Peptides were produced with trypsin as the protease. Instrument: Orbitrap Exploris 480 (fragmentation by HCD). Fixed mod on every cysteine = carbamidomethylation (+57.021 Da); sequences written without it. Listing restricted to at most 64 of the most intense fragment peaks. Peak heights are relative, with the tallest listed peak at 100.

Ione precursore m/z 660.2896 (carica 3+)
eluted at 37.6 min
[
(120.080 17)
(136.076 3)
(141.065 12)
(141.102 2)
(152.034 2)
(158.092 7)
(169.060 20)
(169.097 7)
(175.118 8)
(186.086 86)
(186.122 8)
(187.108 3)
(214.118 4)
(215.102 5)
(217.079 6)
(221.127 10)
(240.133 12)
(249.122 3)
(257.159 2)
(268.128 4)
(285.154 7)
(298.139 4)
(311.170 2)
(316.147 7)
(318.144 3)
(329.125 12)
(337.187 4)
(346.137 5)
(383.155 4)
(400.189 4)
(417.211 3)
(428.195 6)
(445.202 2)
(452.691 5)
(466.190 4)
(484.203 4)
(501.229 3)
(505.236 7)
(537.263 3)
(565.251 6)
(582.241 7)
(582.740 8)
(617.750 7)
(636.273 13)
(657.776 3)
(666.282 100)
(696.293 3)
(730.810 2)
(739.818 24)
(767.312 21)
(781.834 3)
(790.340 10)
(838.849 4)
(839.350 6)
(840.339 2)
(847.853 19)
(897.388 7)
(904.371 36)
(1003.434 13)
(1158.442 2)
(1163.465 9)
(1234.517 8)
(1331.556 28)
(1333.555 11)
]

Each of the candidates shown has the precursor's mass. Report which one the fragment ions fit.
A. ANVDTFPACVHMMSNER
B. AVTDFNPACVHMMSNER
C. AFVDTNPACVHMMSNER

Answer: A

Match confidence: 0.99
Matched peaks: 120.08 -> Imm-F | 141.10 -> internal-PA-CO | 158.09 -> a2 | 169.06 -> b2-NH3 | 169.10 -> internal-PA | 175.12 -> y1 | 186.09 -> b2 | 186.12 -> internal-NV-CO | 187.11 -> internal-VD-CO | 214.12 -> internal-NV | 215.10 -> internal-VD | 217.08 -> internal-DT | 221.13 -> internal-TF-CO | 249.12 -> internal-TF | 257.16 -> a3 | 268.13 -> b3-NH3 | 285.15 -> b3 | 298.14 -> internal-VDT-H2O | 316.15 -> internal-VDT | 329.13 -> internal-PAC | 383.16 -> b4-NH3 | 400.19 -> y3-H2O | 417.21 -> internal-TFPA | 428.20 -> internal-PACV | 452.69 -> y7(2+) | 484.20 -> b5-NH3 | 501.23 -> b5 | 505.24 -> y4 | 565.25 -> internal-PACVH | 582.24 -> y9(2+) | 582.74 -> y9(2+) isotope | 617.75 -> y10(2+) | 636.27 -> y5 | 657.78 -> y11-NH3(2+) | 666.28 -> y11(2+) | 696.29 -> internal-PACVHM | 730.81 -> y12-H2O(2+) | 739.82 -> y12(2+) | 767.31 -> y6 | 781.83 -> y13-NH3(2+) | 790.34 -> y13(2+) | 838.85 -> y14-H2O(2+) | 839.35 -> y14-NH3(2+) | 847.85 -> y14(2+) | 897.39 -> y15(2+) | 904.37 -> y7 | 1003.43 -> y8 | 1163.47 -> y9 | 1234.52 -> y10 | 1331.56 -> y11